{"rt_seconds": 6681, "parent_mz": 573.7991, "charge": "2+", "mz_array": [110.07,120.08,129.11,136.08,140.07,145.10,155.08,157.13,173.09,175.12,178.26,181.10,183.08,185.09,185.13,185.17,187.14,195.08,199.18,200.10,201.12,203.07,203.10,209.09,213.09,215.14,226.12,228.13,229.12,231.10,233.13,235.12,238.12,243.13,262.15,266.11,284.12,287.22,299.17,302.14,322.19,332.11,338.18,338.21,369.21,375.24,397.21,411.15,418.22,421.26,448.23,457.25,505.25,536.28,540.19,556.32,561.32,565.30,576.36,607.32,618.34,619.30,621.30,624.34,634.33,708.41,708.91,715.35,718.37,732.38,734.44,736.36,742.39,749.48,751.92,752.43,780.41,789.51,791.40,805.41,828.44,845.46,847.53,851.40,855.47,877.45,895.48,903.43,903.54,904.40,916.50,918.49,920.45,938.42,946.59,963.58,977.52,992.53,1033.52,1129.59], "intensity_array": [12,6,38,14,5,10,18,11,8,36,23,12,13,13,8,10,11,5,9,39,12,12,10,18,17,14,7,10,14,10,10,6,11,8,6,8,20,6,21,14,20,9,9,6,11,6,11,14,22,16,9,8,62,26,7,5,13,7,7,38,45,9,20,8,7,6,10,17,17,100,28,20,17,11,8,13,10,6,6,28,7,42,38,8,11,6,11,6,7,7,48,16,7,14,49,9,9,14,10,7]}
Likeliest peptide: ETALNLSGWR - confident
Theoretical neutral mass: 1145.5829 Da
Error: +0.6 ppm
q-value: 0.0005
Protein match: Soluble pyridine nucleotide transhydrogenase (RHE_CH01846, Q2K948)
Organism: Rhizobium etli
Observed mass: 1145.584 Da
Stretches of unproven order: E1-T2, G8-W9
Assignments:
| m/z | ion |
|---|---|
| 175.12 | y1 |
| 203.10 | a2 |
| 213.09 | b2-H2O |
| 231.10 | b2 |
| 284.12 | b3-H2O |
| 299.17 | int ALN |
| 302.14 | b3 |
| 397.21 | b4-H2O |
| 418.22 | y3 |
| 505.25 | y4 |
| 618.34 | y5 |
| 624.34 | b6-H2O |
| 715.35 | y6-NH3 |
| 732.38 | y6 |
| 828.44 | y7-NH3 |
| 845.46 | y7 |
| 916.50 | y8 |

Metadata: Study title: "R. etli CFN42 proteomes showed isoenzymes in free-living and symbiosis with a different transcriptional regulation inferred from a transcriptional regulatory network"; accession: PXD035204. Sample source (organism): Rhizobium etli CFN 42. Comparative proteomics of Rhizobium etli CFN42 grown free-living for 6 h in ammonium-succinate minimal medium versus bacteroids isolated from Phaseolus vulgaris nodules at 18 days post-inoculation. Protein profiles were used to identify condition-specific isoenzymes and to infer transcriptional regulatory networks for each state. Experimental condition: strain: CFN42; material: free-living cells; setting: free-living culture; time: 6 h growth; medium: minimal medium with ammonium chloride and succinate. Protein digestion was performed with trypsin. Spectra were acquired by HCD fragmentation; the instrument was LTQ.